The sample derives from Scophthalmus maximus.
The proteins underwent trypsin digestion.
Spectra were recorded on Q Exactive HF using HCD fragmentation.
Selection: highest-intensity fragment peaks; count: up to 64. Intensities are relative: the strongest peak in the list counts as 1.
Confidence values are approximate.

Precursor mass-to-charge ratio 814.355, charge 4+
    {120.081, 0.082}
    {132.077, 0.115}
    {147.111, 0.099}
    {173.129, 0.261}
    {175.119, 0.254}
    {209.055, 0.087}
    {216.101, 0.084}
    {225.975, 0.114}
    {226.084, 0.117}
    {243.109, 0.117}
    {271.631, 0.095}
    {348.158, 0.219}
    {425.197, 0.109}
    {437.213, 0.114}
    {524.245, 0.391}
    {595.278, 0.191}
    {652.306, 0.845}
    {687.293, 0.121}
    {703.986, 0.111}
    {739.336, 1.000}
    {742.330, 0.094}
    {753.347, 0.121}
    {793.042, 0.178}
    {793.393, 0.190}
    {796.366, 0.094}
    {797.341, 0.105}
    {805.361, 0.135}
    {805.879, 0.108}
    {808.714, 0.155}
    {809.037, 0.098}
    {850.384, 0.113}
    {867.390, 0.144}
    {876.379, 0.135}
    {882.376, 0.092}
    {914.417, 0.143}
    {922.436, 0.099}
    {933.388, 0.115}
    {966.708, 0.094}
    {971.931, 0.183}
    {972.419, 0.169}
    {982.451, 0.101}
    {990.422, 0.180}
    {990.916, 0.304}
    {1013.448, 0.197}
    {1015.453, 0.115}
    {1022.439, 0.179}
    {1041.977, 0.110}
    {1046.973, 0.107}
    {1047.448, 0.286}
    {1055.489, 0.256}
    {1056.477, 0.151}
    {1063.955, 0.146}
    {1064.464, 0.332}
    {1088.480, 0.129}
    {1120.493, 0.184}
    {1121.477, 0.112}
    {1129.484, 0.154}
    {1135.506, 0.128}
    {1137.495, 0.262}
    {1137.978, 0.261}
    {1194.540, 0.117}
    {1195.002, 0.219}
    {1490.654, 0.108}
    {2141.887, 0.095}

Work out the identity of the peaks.
120.081 (F immonium); 175.119 (y1); 243.109 (int(NQ)); 348.158 (b3); 425.197 (y8-H2O++); 437.213 (y3); 524.245 (y4); 595.278 (y5); 652.306 (y6); 687.293 (b6); 739.336 (y7); 805.361 (b13-H2O++); 867.390 (y8); 1013.448 (b17-H2O++); 1022.439 (b17++); 1063.955 (b18-H2O++); 1064.464 (b18-NH3++); 1137.495 (b19++); 1490.654 (b12)

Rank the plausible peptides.
M[+15.9949]TVAHMWFDNQIHEADTTENQSGASFDR, strong; alternatively MTVAHM[+15.9949]WFDNQIHEADTTENQSGASFDR, very weak
Localization is not certain.

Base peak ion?
What appears at m/z 739.336 is y7, namely the last 7 residues (SGASFDR), charge 1+.